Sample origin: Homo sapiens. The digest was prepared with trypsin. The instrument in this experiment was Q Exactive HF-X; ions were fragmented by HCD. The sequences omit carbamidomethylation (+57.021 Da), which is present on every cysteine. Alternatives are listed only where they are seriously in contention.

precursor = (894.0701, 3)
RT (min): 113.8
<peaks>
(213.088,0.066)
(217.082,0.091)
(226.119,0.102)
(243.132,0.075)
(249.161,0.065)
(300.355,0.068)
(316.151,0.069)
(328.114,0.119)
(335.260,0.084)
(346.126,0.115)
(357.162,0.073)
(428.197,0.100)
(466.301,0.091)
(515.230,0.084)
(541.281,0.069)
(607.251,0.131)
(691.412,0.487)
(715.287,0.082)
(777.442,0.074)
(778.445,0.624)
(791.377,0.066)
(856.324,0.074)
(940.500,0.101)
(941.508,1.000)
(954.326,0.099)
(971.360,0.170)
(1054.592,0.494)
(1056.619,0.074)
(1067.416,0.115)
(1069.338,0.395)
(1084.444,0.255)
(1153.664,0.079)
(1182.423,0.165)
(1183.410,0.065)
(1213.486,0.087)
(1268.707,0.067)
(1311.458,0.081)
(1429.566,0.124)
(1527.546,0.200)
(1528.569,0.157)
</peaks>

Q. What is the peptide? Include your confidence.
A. LENEGS[+79.9663]DEDIETDVLYSPQMALK[+4.0251] - near certain, 99%

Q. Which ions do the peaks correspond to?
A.
mz,ion
335.260,y3+
466.301,y4+
691.412,y6+
778.445,y7+
941.508,y8+
1054.592,y9+
1153.664,y10+
243.132,b2+
1069.338,b9+
1182.423,b10+
1311.458,b11+
1527.546,b13+
971.360,b9-H3PO4+
1084.444,b10-H3PO4+
1213.486,b11-H3PO4+
1429.566,b13-H3PO4+
217.082,internal TD
226.119,internal PQ
316.151,internal TDV
328.114,internal ETD-H2O
346.126,internal ETD
357.162,internal PQM
428.197,internal PQMA
541.281,internal PQMAL